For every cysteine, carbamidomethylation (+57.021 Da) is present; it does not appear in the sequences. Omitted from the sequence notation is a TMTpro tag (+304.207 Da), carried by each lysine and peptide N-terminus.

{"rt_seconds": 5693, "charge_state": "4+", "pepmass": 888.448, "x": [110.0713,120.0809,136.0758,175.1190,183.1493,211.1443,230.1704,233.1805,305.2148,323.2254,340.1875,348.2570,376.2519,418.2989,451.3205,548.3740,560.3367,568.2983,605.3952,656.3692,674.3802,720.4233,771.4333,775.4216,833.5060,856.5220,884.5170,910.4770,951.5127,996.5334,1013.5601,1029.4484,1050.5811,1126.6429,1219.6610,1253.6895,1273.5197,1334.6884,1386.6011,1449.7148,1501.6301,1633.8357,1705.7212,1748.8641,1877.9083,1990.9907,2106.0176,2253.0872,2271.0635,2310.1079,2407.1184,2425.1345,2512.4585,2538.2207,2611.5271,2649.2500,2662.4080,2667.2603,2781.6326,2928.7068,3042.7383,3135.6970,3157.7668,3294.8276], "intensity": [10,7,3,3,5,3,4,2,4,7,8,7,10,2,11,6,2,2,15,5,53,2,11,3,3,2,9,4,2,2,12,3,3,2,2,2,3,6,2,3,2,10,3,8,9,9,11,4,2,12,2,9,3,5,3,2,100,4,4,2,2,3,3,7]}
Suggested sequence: APSNPLELDGFDLEDALDDRN[Deamidated]DLDGPK (high)
Mods: deamidation on N21 | Bonds covered: 22 of 26 | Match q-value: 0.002 | Protein: CD99 antigen-like protein 2 (Cd99l2, Q8R1R5) | Protein's organism: Rattus norvegicus | Order taken from the database: P2-S3, A16-L17, R20-D22
What each peak is: {"120.0809": "imm. F", "183.1493": "int PL-CO", "211.1443": "int PL", "305.2148": "intact tag", "340.1875": "int PLE", "348.2570": "a1", "376.2519": "b1", "451.3205": "y1", "548.3740": "y2", "560.3367": "b3", "568.2983": "int PLELD", "605.3952": "y3", "656.3692": "b4-H2O", "674.3802": "b4", "720.4233": "y4", "771.4333": "b5", "833.5060": "y5", "856.5220": "a6", "884.5170": "b6", "996.5334": "b7-NH3", "1013.5601": "b7", "1126.6429": "b8", "1219.6610": "y8", "1334.6884": "y9", "1449.7148": "y10", "1633.8357": "y12", "1748.8641": "y13", "1877.9083": "y14", "1990.9907": "y15", "2106.0176": "y16", "2253.0872": "y17", "2310.1079": "y18", "2407.1184": "y19-H2O", "2425.1345": "y19", "2538.2207": "y20", "2649.2500": "y21-H2O", "2667.2603": "y21"}

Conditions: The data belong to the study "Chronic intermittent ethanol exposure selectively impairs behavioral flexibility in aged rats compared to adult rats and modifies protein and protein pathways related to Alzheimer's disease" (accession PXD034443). Sample origin: Rattus norvegicus. Conditions of this sample: material: hippocampus; time: aged (70 weeks old at start); tmt mix: ethanol gavage and water gavage rats; fraction: 13. Proteins were digested with trypsin. Acquired on Q Exactive HF.